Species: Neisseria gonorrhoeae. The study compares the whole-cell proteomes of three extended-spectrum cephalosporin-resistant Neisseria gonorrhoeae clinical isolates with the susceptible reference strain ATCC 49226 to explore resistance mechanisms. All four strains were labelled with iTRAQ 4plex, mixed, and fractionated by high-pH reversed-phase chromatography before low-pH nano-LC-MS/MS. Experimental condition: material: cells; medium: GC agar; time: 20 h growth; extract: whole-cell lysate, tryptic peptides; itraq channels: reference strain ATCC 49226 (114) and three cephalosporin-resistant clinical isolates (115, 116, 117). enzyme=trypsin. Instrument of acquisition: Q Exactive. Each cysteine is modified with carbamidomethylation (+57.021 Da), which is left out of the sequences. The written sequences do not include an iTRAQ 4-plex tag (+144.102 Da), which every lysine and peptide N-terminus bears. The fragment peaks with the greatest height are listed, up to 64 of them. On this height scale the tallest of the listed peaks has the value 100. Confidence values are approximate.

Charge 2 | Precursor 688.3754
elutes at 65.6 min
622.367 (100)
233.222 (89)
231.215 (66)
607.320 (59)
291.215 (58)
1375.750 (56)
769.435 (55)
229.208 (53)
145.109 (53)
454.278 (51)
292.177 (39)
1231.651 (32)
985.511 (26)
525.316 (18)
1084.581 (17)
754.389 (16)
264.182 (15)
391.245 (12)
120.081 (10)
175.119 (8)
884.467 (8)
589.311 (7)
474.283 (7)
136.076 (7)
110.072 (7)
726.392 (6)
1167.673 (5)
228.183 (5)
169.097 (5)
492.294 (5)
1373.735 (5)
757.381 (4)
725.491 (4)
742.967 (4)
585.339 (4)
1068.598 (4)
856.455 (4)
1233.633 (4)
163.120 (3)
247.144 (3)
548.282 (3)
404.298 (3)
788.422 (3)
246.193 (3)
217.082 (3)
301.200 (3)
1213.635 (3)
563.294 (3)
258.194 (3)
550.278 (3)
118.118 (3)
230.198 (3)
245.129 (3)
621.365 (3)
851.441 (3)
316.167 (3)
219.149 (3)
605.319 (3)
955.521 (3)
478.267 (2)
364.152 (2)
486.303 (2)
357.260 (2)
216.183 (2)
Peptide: FVTDFPAYK
Confidence: 0.99
Chemical formula: C62[13C]6H98N12[15N]2O16
Calculated mass: 1374.7427 Da
Mass error: -4.7 ppm
Bond coverage: 8 of 8
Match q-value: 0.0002
From protein: MarR (ESCNG_190026, D5K9G8)
Location: 70-78
Protein's organism: Neisseria gonorrhoeae
Neutral mass: 1374.736 Da
Stretches of unproven order: none
Ion assignments: 291.215 is y1+ +K, 454.278 is y2+ +Y, 525.316 is y3+ +A, 622.367 is y4+ +P, 769.435 is y5+ +F, 884.467 is y6+ +D, 985.511 is y7+ +T, 1084.581 is y8+ +V, 292.177 is b1+ +F, 391.245 is b2+ +V, 492.294 is b3+ +T, 607.320 is b4+ +D, 754.389 is b5+ +F, 851.441 is b6+ +P, 474.283 is b3-H2O+, 589.311 is b4-H2O+, 264.182 is a1+, 726.392 is a5+, 1375.750 is parent+, 169.097 is internal PA, 217.082 is internal TD, 245.129 is internal FP, 316.167 is internal FPA, 364.152 is internal TDF, 120.081 is Imm-F, 136.076 is Imm-Y, 145.109 is cleaved tag